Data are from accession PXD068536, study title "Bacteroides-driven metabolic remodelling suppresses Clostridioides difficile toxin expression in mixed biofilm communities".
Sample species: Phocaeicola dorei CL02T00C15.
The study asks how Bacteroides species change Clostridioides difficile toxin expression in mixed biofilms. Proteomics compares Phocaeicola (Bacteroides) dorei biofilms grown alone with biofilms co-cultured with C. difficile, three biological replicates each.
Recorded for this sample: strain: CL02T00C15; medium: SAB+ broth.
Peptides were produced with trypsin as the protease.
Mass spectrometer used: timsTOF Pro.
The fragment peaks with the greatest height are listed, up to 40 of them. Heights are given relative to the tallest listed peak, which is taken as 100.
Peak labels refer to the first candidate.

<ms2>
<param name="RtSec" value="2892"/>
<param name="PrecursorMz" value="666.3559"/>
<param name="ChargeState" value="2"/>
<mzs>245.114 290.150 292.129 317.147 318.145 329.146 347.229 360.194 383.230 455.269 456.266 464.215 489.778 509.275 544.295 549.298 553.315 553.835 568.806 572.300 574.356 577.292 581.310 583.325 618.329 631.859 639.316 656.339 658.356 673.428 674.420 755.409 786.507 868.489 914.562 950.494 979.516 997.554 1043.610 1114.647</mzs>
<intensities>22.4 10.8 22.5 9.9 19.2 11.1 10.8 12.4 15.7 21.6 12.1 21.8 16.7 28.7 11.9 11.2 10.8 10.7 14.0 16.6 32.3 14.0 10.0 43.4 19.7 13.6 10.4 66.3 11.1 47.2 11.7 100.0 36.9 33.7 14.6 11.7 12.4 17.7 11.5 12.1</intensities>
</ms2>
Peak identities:
509.275,y4
656.339,y5 +F
755.409,y6 +V
868.489,y7 +I
464.215,b4
577.292,b5 +I
639.316,y5-NH3
979.516,y8-NH3
489.778,y8-H2O++
318.145,b3-H2O
658.356,b6-H2O
Best match: ATYQIVFFNTK (prob. 90%)
PTMs: none
Theoretical neutral mass: 1330.6921 Da
Mass error: +3.8 ppm
Intensity explained: 40%
Measured neutral mass: 1330.697 Da
Order not shown by the fragments: A1-Q4, F8-K11
Probable co-eluting peptide: AFAEQLVNLTVK, 2+, precursor 666.88. Ions: b3 290.150, y3 347.229, y5 574.356, y6 673.428, y7 786.507, y8 914.562, y9 1043.610, y10 1114.647